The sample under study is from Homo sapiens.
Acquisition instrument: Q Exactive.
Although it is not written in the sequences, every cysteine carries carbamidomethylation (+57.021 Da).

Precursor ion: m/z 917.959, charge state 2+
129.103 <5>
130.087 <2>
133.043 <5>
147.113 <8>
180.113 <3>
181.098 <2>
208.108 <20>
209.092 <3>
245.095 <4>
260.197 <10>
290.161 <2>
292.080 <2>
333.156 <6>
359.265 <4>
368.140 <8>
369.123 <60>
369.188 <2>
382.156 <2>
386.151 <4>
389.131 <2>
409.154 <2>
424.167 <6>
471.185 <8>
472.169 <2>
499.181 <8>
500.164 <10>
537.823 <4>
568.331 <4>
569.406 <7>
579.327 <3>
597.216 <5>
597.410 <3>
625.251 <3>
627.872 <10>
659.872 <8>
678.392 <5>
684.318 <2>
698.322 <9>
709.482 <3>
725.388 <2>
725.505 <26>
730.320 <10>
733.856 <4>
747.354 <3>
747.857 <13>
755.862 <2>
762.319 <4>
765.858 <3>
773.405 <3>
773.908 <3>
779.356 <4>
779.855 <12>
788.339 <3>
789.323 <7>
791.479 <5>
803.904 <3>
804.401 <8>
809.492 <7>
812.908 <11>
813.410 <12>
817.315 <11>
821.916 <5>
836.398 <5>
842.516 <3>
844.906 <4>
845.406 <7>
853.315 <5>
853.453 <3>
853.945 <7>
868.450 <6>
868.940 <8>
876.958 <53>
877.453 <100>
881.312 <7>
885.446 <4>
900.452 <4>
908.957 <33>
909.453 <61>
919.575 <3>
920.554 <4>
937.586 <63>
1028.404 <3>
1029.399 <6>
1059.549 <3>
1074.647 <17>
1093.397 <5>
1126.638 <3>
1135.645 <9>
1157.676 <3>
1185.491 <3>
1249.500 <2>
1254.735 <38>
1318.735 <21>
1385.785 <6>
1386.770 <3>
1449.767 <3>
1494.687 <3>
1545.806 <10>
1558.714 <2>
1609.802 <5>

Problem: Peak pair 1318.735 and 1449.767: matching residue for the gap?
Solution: The match is methionine (M): gap 131.032, residue mass 131.040.

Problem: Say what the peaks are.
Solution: y1 (147.11) | y2 (260.20) | y3 (359.27) | y5 (569.41) | y6 (725.51) | y8 (937.59) | y9 (1074.65) | y9²⁺ (537.82) | y11 (1318.74) | y11²⁺ (659.87) | y12 (1449.77) | y12²⁺ (725.39) | y13 (1609.80) | y14²⁺ (853.95) | b3 (386.15) | b14²⁺ (844.91) | y1-H2O (129.10) | y1-NH3 (130.09) | y8-H2O (919.58) | y8-NH3 (920.55) | y10-CH4SO (1157.68) | y11-CH4SO (1254.74) | y11-CH4SO²⁺ (627.87) | y12-CH4SO (1385.79) | y13-CH4SO (1545.81) | y14-NH3²⁺ (845.41) | b2-H2O (208.11) | b2-NH3 (209.09) | b3-H2O (368.14) | b3-NH3 (369.12) | b4-H2O (499.18) | b4-NH3 (500.16) | b5-NH3 (597.22) | b7-NH3 (881.31) | b9-NH3 (1093.40) | b10-NH3 (1249.50) | b10-NH3²⁺ (625.25) | b12-NH3²⁺ (730.32) | b13-NH3 (1558.71) | b13-H2O²⁺ (779.36) | b13-NH3²⁺ (779.86) | b14-NH3²⁺ (836.40) | p-H2O²⁺ (908.96) | p-NH3²⁺ (909.45) | int. PM[Oxidation] (245.10) | int. CM (292.08) | int. PDR (369.19) | int. PM[Oxidation]H (382.16) | int. PCM (389.13) | int. PDRPL (579.33) | int. PDRPLV (678.39) | immonium C(cam) (133.04) | y12-CH4SO+i (1386.77)

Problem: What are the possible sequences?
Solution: QPCMPM[Oxidation]HPDRPLVIK, confident, 99%

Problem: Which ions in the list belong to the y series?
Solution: y1, y2, y3, y5, y6, y8, y9, y11, y12, y13 and y14.

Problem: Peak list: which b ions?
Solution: b3 and b14.

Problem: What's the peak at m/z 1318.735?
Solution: m/z 1318.735 = y11; the last 11 residues (PMHPDRPLVIK), charge 1+.

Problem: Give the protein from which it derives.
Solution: Signal transducer and activator of transcription 3 (STAT3, P40763), residues 326 to 340.